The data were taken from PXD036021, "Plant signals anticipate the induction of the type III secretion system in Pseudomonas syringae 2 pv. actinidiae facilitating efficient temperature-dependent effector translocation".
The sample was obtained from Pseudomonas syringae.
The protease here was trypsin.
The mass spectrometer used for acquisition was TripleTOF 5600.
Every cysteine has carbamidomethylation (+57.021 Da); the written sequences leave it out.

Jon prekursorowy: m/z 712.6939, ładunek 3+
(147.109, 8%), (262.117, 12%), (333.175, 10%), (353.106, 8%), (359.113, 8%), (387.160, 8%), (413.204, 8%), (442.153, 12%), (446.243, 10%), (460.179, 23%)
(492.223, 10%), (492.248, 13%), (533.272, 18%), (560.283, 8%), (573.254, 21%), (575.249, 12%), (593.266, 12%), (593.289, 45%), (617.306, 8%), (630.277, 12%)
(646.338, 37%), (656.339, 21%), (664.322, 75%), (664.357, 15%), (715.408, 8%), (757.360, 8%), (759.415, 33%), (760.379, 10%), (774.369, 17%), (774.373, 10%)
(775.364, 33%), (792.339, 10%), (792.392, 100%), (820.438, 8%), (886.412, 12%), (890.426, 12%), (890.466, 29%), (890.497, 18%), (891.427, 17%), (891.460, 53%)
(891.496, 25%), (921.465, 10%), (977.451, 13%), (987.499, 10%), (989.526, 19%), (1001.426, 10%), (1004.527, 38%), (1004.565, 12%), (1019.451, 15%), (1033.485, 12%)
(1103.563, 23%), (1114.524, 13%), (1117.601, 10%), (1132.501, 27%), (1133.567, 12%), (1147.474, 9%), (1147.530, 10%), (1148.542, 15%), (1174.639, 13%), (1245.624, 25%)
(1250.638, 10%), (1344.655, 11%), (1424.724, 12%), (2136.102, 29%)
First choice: GDDTAIGFNAGILVQATDTTR (80%); GDDTALGFNAGILVQATDTTR (20%)
The I/L forms fit the peaks equally well.
Neutral mass: 2135.060 Da
Fragment annotation (top candidate): 442.153 (b5-H2O), 492.248 (y4), 573.254 (b6), 593.289 (y5), 630.277 (b7), 664.322 (y6), 774.373 (y7-H2O), 775.364 (y7-NH3), 792.392 (y7), 891.460 (y8), 987.499 (y9-NH3), 1001.426 (b11-H2O), 1004.527 (y9), 1019.451 (b11), 1114.524 (b12-H2O), 1117.601 (y10), 1174.639 (y11), 1245.624 (b13), 1344.655 (b14)